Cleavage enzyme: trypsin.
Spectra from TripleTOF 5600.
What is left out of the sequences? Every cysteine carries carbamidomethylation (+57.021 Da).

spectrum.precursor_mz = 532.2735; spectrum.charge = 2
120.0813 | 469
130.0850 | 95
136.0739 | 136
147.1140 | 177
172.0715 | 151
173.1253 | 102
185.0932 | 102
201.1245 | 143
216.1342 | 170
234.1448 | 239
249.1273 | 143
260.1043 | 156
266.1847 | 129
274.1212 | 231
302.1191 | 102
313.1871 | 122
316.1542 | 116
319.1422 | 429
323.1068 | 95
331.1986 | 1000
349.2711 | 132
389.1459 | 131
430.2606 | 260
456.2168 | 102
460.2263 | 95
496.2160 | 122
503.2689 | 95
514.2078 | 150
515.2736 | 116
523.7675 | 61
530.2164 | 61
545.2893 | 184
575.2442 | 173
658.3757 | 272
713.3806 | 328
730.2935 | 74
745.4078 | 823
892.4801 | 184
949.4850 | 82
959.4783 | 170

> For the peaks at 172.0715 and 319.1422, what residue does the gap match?
The gap comes to 147.0707. The residue that fits is phenylalanine (F), residue mass 147.0684.

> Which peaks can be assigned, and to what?
ion	m/z
y3	331.1986
y7	745.4078
immonium F	120.0813
b3	319.1422
y6	658.3757
y4	430.2606
y2	234.1448
y5	545.2893
y8	892.4801
y1	147.1140
y2-H2O	216.1342
b2	172.0715
int. SL	201.1245
b4-NH3	389.1459
y3-H2O	313.1871
int. PS	185.0932
b3-NH3	302.1191
y1-NH3	130.0850
y9	949.4850
prec-NH3++	523.7675

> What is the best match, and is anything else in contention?
NGFSLDVPSK
Confidence: 99%

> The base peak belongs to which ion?
m/z 331.1986 is identified as y3, representing the last 3 residues (PSK), charge 1+.